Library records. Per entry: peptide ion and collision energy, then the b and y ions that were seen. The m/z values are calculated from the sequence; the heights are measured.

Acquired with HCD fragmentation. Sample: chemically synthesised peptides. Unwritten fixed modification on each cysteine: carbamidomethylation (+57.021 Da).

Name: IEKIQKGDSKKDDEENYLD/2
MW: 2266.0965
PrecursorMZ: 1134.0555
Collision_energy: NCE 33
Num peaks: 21
243.134 21 b2
371.229 40 b3
410.192 6 y3
484.313 76 b4
612.372 26 b5
740.466 21 b6
743.399 9 b13^2
807.920 7 b14^2
872.442 28 b15^2
912.515 32 b8
929.463 57 b16^2
1010.995 100 b17^2
1012.992 23 y17^2
1067.537 99 b18^2
1127.642 20 b10
1140.469 10 y9
1255.737 15 b11
1355.596 20 y11
1485.791 8 b13
1527.645 20 y13
1655.740 10 y14

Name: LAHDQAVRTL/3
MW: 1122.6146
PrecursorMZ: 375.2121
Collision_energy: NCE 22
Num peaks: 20
132.102 2 y1
219.111 6 b4^2
233.150 2 y2
244.663 3 y4^2
280.182 2 y5^2
283.140 7 b5^2
318.659 4 b6^2
322.187 3 b3
389.251 30 y3
437.214 7 b4
446.243 3 b8^2
470.254 10 y8^2
488.319 51 y4
496.767 8 b9^2
505.773 100 y9^2
559.356 22 y5
565.273 12 b5
636.310 11 b6
687.415 4 y6
802.442 7 y7

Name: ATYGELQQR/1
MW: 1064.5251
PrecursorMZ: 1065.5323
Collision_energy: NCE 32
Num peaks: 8
175.119 81 y1
303.178 17 y2
431.236 18 y3
522.219 28 b5
544.320 100 y4
763.362 23 b7
891.421 17 b8
893.448 15 y7

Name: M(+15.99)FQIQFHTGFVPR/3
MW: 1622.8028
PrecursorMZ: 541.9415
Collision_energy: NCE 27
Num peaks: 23
175.119 2 y1
272.172 15 y2
295.111 29 b2
338.692 1 y6^2
371.240 7 y3
407.222 21 y7^2
423.170 30 b3
474.723 5 b7^2
480.756 26 y8^2
518.309 7 y4
525.247 3 b8^2
544.785 42 y9^2
575.330 40 y5
601.327 100 y10^2
664.312 3 b5
665.357 85 y11^2
676.378 56 y6
676.826 1 b11^2
738.891 46 y12^2
811.381 3 b6
813.437 18 y7
960.505 18 y8
1088.564 8 y9

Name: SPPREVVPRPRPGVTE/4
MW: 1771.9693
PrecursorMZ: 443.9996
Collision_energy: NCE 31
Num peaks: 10
148.060 5 y1
185.092 3 b2
249.108 2 y2
504.783 2 y9^2
530.302 100 y14^3
542.646 2 b15^3
562.653 27 y15^3
603.851 1 y11^2
668.373 1 y12^2
755.405 1 y7

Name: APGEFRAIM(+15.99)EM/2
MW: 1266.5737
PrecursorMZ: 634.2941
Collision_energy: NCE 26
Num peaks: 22
150.058 5 y1
169.097 11 b2
226.119 2 b3
279.101 5 y2
355.161 9 b4
421.730 2 b8^2
426.136 15 y3
495.247 13 b9^2
502.230 2 b5
550.249 2 y9^2
559.769 35 b10^2
598.776 100 y10^2
610.258 2 y5
658.331 4 b6
729.368 3 b7
766.359 5 y6
842.452 20 b8
913.427 13 y7
989.487 16 b9
1099.491 32 y9
1118.530 5 b10
1196.544 3 y10

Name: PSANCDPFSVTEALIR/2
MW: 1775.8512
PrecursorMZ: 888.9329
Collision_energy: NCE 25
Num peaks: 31
175.119 10 y1
185.092 4 b2
256.129 7 b3
288.203 7 y2
370.172 13 b4
401.287 6 y3
472.324 10 y4
530.203 9 b5
566.822 2 y10^2
601.367 4 y5
645.230 80 b6
702.414 23 y6
704.350 2 y12^2
761.372 3 y13^2
796.891 10 y14^2
801.483 10 y7
840.406 7 y15^2
976.383 3 b9
1035.583 6 y9
1075.451 5 b10
1132.636 100 y10
1176.499 2 b11
1247.663 24 y11
1305.542 2 b12
1376.579 2 b13
1407.694 13 y12
1489.663 2 b14
1521.737 11 y13
1592.774 4 y14
1602.747 3 b15
1679.806 2 y15

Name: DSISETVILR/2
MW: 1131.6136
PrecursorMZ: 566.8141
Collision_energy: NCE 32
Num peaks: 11
175.119 7 y1
203.066 10 b2
288.203 5 y2
316.150 3 b3
401.287 8 y3
403.182 3 b4
500.355 9 y4
601.403 28 y5
730.446 23 y6
817.478 100 y7
930.562 9 y8

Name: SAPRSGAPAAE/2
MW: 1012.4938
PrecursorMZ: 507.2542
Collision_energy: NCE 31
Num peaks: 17
148.060 77 y1
159.076 15 b2
219.098 73 y2
290.135 2 y3
314.164 2 b7^2
362.690 32 b8^2
387.187 37 y4
398.209 32 b9^2
412.230 2 b4
428.220 14 y9^2
433.728 20 b10^2
458.225 2 y5
556.284 3 b6
627.321 85 b7
795.411 100 b9
855.432 30 y9
866.448 58 b10